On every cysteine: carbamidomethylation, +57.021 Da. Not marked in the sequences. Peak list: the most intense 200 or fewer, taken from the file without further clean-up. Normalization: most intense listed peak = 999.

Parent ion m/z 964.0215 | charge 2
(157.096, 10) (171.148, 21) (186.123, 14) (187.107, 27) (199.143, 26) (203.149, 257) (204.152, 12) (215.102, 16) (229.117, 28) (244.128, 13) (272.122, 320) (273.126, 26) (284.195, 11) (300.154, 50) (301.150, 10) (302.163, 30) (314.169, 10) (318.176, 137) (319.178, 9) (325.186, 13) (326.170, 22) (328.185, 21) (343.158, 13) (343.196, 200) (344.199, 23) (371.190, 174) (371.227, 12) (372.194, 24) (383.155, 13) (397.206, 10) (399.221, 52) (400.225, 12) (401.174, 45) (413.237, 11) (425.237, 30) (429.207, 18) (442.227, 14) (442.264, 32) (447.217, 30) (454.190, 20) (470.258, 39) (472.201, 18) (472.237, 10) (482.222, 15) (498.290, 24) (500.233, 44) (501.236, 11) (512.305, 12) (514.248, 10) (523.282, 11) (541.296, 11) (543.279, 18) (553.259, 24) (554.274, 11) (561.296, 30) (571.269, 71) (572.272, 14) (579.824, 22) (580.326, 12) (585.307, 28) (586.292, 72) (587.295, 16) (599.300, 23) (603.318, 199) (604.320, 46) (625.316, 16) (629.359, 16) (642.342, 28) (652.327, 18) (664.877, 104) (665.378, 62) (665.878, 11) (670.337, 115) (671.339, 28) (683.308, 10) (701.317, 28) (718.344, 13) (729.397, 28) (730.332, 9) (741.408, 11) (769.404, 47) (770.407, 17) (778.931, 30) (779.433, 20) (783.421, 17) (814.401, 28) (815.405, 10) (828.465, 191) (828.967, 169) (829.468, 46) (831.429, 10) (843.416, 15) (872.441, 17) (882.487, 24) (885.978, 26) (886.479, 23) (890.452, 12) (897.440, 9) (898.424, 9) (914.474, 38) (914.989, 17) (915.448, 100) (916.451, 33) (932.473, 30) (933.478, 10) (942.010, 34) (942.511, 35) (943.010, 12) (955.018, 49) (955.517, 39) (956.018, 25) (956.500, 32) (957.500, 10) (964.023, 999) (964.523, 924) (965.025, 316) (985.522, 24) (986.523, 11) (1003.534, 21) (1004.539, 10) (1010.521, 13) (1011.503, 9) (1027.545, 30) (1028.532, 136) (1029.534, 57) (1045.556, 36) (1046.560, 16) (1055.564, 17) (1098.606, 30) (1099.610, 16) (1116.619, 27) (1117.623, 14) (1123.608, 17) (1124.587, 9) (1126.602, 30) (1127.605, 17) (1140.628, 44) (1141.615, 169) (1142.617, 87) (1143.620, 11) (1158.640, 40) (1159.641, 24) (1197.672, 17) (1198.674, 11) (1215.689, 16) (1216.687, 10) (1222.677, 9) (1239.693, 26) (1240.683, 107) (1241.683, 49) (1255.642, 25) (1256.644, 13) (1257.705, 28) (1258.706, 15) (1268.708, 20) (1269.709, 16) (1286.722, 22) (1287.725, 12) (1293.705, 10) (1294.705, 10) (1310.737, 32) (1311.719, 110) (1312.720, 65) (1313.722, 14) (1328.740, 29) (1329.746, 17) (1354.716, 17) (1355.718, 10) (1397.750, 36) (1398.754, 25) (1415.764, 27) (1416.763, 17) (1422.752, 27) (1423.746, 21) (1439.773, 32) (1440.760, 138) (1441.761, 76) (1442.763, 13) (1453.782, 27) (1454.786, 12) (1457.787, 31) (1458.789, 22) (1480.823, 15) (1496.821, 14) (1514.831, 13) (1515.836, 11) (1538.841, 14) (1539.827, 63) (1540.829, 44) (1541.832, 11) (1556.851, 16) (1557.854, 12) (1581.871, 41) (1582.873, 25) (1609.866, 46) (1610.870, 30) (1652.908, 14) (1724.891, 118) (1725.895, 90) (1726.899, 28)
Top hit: VGDVVEAVILTLDREDR[+28.0313]
Assignment confidence: fairly confident
Chemical formula: C83H143N23O29
Calculated monoisotopic mass: 1926.0422 Da
Precursor error: -7.1 ppm
Intensity explained: 84%
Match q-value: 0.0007
Protein match: 30S ribosomal protein S1 (rpsA, A5FG81)
Position in protein: 349-365
Labelled peaks: 157.096 -> b(2), 171.148 -> internal VV-CO, 186.123 -> y(1)-NH3, 187.107 -> internal DV-CO, 199.143 -> internal VV, 203.149 -> y(1), 204.152 -> y(1) iso1, 215.102 -> internal DV, 229.117 -> internal VE, 244.128 -> a(3), 272.122 -> b(3), 273.126 -> b(3) iso1, 284.195 -> internal AVI, 300.154 -> internal VEA, 301.150 -> y(2)-NH3, 314.169 -> internal DVV, 318.176 -> y(2), 319.178 -> y(2) iso1, 328.185 -> internal VVE, 343.196 -> a(4), 344.199 -> a(4) iso1, 371.190 -> b(4), 372.194 -> b(4) iso1, 399.221 -> internal VVEA, 400.225 -> internal VVEA iso1, 401.174 -> internal DRE, 413.237 -> internal EAVI, 429.207 -> y(3)-H2O, 442.264 -> a(5), 447.217 -> y(3), 470.258 -> b(5), 523.282 -> y(8)^2, 579.824 -> y(9)^2, 580.326 -> y(9)^2 iso1, 585.307 -> y(4)-H2O, 586.292 -> y(4)-NH3, 587.295 -> y(4)-NH3 iso1, 599.300 -> b(6), 603.318 -> y(4), 604.320 -> y(4) iso1, 629.359 -> y(10)^2, 642.342 -> a(7), 652.327 -> b(7)-H2O, 664.877 -> y(11)^2, 665.378 -> y(11)^2 iso1, 665.878 -> y(11)^2 iso2, 670.337 -> b(7), 671.339 -> b(7) iso1, 701.317 -> y(5)-NH3, 718.344 -> y(5), 729.397 -> y(12)^2, 741.408 -> a(8), 769.404 -> b(8), 770.407 -> b(8) iso1, 778.931 -> y(13)^2, 779.433 -> y(13)^2 iso1, 814.401 -> y(6)-NH3, 815.405 -> y(6)-NH3 iso1, 828.465 -> y(14)^2, 828.967 -> y(14)^2 iso1, 829.468 -> y(14)^2 iso2, 831.429 -> y(6), 882.487 -> b(9), 885.978 -> y(15)^2, 886.479 -> y(15)^2 iso1, 915.448 -> y(7)-NH3, 916.451 -> y(7)-NH3 iso1, 932.473 -> y(7), 933.478 -> y(7) iso1, 955.018 -> p-H2O^2, 955.517 -> p-H2O^2 iso1, 956.018 -> p-H2O^2 iso2, 964.023 -> p^2, 964.523 -> p^2 iso1, 965.025 -> p^2 iso2, 1027.545 -> y(8)-H2O, 1028.532 -> y(8)-NH3, 1029.534 -> y(8)-NH3 iso1, 1045.556 -> y(8), 1046.560 -> y(8) iso1, 1140.628 -> y(9)-H2O, 1141.615 -> y(9)-NH3, 1142.617 -> y(9)-NH3 iso1, 1143.620 -> y(9)-NH3 iso2, 1158.640 -> y(9), 1159.641 -> y(9) iso1, 1239.693 -> y(10)-H2O, 1240.683 -> y(10)-NH3, 1241.683 -> y(10)-NH3 iso1, 1257.705 -> y(10), 1258.706 -> y(10) iso1, 1310.737 -> y(11)-H2O, 1311.719 -> y(11)-NH3, 1312.720 -> y(11)-NH3 iso1, 1313.722 -> y(11)-NH3 iso2, 1328.740 -> y(11), 1329.746 -> y(11) iso1, 1439.773 -> y(12)-H2O, 1440.760 -> y(12)-NH3, 1441.761 -> y(12)-NH3 iso1, 1442.763 -> y(12)-NH3 iso2, 1457.787 -> y(12), 1458.789 -> y(12) iso1, 1480.823 -> b(14), 1538.841 -> y(13)-H2O, 1539.827 -> y(13)-NH3, 1540.829 -> y(13)-NH3 iso1, 1541.832 -> y(13)-NH3 iso2, 1556.851 -> y(13), 1557.854 -> y(13) iso1, 1581.871 -> a(15), 1582.873 -> a(15) iso1, 1609.866 -> b(15), 1610.870 -> b(15) iso1, 1724.891 -> b(16), 1725.895 -> b(16) iso1, 1726.899 -> b(16) iso2

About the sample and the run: Sample species: Flavobacterium johnsoniae UW101. The protein sample was treated with trypsin for digestion. MS instrument: Orbitrap Fusion Lumos.